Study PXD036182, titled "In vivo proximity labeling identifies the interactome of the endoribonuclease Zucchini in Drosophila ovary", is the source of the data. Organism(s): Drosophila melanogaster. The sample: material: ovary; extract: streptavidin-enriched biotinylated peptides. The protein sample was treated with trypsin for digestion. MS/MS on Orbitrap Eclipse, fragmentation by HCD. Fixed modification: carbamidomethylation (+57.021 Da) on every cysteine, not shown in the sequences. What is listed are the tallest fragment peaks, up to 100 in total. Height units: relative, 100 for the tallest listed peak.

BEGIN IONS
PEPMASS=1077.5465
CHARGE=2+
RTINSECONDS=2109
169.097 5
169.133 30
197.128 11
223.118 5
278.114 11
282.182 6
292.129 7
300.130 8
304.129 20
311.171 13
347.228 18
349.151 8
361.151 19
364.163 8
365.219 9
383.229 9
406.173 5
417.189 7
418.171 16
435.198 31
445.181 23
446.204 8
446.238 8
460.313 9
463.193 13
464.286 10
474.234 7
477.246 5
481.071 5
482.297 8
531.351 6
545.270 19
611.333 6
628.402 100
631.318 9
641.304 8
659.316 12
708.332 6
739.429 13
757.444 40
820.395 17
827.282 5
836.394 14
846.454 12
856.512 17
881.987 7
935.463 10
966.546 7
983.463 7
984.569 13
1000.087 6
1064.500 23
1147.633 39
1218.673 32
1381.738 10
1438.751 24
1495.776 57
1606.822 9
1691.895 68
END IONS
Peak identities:
347.228: y3 +TVK
460.313: y4 +L
531.351: y5 +A
628.402: y6 +P
757.444: y7 +Q[+0.9840]
856.512: y8 +V
984.569: y9 +Q
1147.633: y10 +Y
1218.673: y11 +A
1381.738: y12 +Y
1438.751: y13 +G
1495.776: y14 +G
1691.895: y16 +PV
846.454: y16++
278.114: b3 +GGY
463.193: b6 +GGA
659.316: b8 +PV
739.429: y7-H2O
445.181: b6-H2O
641.304: b8-H2O
435.198: a6
631.318: a8
169.097: int AP
169.133: int PV-CO
197.128: int PV
282.182: int PAL
292.129: int YQ
311.171: int PVGG
349.151: int YGGA
383.229: int PALT
474.234: int PVGGY
482.297: int PALTV
545.270: int PVGGYA
Top hit: GGYGGAPVGGYAYQVQ[+0.9840]PALTVK
Confidence: 99%
Modifications: deamidation on Q16
Elemental formula: C99H148N24O30
Intensity explained: 73%
Bonds covered: 14 of 21
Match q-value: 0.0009
Stretches of unproven order: G1-Y3, G4-A6, P7-V8, T20-K22